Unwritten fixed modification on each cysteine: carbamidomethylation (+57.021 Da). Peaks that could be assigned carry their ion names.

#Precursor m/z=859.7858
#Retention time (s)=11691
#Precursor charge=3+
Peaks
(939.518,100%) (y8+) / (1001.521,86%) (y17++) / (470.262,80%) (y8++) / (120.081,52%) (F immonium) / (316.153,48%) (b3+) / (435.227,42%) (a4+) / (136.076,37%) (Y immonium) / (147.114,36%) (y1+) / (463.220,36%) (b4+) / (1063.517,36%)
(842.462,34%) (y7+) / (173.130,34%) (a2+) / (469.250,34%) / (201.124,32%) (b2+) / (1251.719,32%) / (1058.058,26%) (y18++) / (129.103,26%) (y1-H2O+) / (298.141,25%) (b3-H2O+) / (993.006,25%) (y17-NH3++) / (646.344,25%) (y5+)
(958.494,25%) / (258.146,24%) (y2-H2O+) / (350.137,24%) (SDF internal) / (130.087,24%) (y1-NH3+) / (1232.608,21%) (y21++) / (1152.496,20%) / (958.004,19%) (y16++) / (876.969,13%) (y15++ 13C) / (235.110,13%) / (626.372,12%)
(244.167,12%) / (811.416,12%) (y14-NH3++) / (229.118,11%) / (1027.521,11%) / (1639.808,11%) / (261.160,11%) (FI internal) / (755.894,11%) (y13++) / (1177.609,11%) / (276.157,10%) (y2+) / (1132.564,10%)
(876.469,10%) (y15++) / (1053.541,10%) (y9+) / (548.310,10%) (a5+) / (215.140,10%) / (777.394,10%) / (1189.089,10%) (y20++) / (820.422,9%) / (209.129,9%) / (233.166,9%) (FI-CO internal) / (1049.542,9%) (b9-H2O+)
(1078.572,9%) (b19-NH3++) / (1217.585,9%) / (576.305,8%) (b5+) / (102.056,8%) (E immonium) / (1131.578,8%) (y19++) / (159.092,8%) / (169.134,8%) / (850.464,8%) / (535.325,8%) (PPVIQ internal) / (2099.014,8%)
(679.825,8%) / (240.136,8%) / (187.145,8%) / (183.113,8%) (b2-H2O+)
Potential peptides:
1. LSDFISYLQREATNPPVIQEEK [0.99]
Calculated mass: 2576.3122 Da
Backbone bonds with an ion: 14 of 21
Protein: Protein disulfide-isomerase A3 (PDIA3, P30101)
Taxon: Homo sapiens
Order not shown by the fragments: L8-Q9, R10-T13, P16-V17, I18-E20

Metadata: This sample is of Homo sapiens origin. Recorded for this sample: method: Q Exactive, LC-MS/MS. Ion dissociation was performed by HCD.